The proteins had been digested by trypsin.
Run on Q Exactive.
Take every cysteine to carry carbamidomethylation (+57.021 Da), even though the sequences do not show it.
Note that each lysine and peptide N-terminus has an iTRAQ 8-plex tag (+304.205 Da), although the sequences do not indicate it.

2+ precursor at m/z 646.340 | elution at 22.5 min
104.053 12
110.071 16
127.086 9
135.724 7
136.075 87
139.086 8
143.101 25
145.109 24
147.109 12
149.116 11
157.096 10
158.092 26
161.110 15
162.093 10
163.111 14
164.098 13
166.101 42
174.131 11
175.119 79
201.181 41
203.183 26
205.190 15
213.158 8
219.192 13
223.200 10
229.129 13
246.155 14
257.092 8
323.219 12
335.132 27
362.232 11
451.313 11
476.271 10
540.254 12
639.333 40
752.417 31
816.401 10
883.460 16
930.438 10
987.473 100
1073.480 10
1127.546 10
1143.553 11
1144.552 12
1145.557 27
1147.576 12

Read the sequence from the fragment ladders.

The precursor ion at m/z 646.340 carries charge 2+, so its neutral mass is 1290.665 Da.

y series, C-terminal residue first, counted from water plus a proton (19.018):
y1 175.119: +156.101 = R
y2 246.155: +71.036 = A
y4 540.254: +294.099 = a gap that fits F + M(+15.99), or M + Y (order open)
y6 816.401: +276.147 = a gap that fits L/I + Y (order open)
y7 930.438: +114.037 = N
Beyond the last y ion, up to the whole peptide (MH+): 361.23 = G with the terminal +304.21

b-ion series, N-terminus onward, starting at 1.007 (a proton):
b1 362.232: +361.225 = G with the terminal +304.21
b2 476.271: +114.039 = N
b3 639.333: +163.062 = Y
b4 752.417: +113.084 = L/I
b5 883.460: +131.043 = M
Step from the last b ion to MH+ less water: 390.20 = a stretch of undetermined residues

Joining the ladders at b 883.460 and y 246.155: 163.07 = Y

GNYIMYAR is the matched peptide, and its calculated mass is 1290.670 Da. Telling L from I takes more than these masses.

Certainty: secure
Marked peaks: imm M at 104.053, imm Y at 136.075, y1-NH3 at 158.092, y1 at 175.119, y2-NH3 at 229.129, y2 at 246.155, b1 at 362.232, b2 at 476.271, y4 at 540.254, b3 at 639.333, b4 at 752.417, y6 at 816.401, b5 at 883.460, y7 at 930.438